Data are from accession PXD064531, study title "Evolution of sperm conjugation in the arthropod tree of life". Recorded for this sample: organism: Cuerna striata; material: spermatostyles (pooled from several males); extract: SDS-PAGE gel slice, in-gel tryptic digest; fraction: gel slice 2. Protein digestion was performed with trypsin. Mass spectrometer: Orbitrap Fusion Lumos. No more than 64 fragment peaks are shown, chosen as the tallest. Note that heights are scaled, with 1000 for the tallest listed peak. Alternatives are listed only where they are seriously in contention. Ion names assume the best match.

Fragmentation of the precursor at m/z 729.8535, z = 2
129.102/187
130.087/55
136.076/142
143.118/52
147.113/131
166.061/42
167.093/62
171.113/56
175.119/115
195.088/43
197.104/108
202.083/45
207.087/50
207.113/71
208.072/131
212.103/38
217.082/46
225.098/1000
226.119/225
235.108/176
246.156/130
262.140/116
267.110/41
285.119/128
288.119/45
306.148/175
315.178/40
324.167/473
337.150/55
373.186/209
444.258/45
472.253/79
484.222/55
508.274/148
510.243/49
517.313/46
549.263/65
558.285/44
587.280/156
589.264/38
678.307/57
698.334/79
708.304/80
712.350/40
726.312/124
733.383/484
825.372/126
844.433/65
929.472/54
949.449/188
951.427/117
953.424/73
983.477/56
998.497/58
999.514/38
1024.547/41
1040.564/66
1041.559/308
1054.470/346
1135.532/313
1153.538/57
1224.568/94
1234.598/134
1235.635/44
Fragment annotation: 147.113: y1 +K, 262.140: y2 +D, 508.274: y4 +FV, 733.383: y6 +PQ, 949.449: y8 +SE, 1135.532: y9 +W, 1234.598: y10 +V, 225.098: b2 +SH, 324.167: b3 +V, 510.243: b4 +W, 726.312: b6 +SE, 951.427: b8 +PQ, 129.102: y1-H2O, 130.087: y1-NH3, 844.433: y7-H2O, 207.087: b2-H2O, 306.148: b3-H2O, 708.304: b6-H2O, 197.104: a2, 217.082: int(SE), 226.119: int(PQ), 373.186: int(VWS), 472.253: int(PQFV), 587.280: int(PQFVD)
Best candidate: SHVWSEPQFVDK
Chance of being right: 0.99
Other candidates: none
Calculated monoisotopic mass: 1457.6939 Da
Mass error: -1.0 ppm
Cleavages seen: 7 of 11
Order not fixed by the main ion series: S1-H2, S5-E6, P7-Q8, F9-V10
Further peaks fit a co-eluting peptide: YAAVTQFESTDAR, 2+, precursor 729.85. Ions: 175.119: y1, 235.108: b2, 246.156: y2, 549.263: y5, 825.372: y7, 953.424: y8, 1054.470: y9, 1153.538: y10